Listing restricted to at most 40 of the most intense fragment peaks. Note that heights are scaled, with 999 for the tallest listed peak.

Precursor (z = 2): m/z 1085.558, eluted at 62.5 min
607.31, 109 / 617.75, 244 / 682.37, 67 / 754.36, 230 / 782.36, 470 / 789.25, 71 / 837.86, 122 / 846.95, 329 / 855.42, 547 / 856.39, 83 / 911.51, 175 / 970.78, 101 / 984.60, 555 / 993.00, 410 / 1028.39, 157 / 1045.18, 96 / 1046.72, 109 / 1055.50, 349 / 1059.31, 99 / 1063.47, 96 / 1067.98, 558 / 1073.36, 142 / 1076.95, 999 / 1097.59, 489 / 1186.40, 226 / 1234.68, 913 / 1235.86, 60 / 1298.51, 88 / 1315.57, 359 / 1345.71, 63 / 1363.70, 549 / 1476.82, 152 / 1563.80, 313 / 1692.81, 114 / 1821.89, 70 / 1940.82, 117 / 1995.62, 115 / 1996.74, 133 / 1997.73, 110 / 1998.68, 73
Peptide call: NAYEESLEHLETFK[TMTpro]R [0.99]
Modified residues: a TMTpro tag on K14; Molecular formula: C90[13C]7H149N23[15N]2O31; Share of listed intensity explained: 81%; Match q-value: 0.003
Matched peaks: 607.31 [y2], 617.75 [y7 2+], 682.37 [y8 2+], 754.36 [y3], 782.36 [y10 2+ or b13 2+], 789.25 [b7-H2O], 837.86 [y11-H2O 2+], 846.95 [y11 2+], 855.42 [y4], 856.39 [y4 isotope], 911.51 [y12 2+], 984.60 [y5], 993.00 [y13 2+], 1028.39 [y14 2+], 1073.36 [b9], 1076.95 [p-H2O 2+], 1097.59 [y6], 1186.40 [b10], 1234.68 [y7], 1235.86 [y7 isotope], 1298.51 [b11-NH3], 1315.57 [b11], 1345.71 [y8-H2O], 1363.70 [y8], 1476.82 [y9], 1563.80 [y10], 1692.81 [y11], 1821.89 [y12]

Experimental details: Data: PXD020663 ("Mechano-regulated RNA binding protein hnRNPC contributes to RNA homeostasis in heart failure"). Sample: Homo sapiens. Proteolytic enzyme: trypsin. Recorded with CID fragmentation (instrument: Orbitrap Fusion Lumos). The fragment scans are low resolution (about ±0.5 m/z).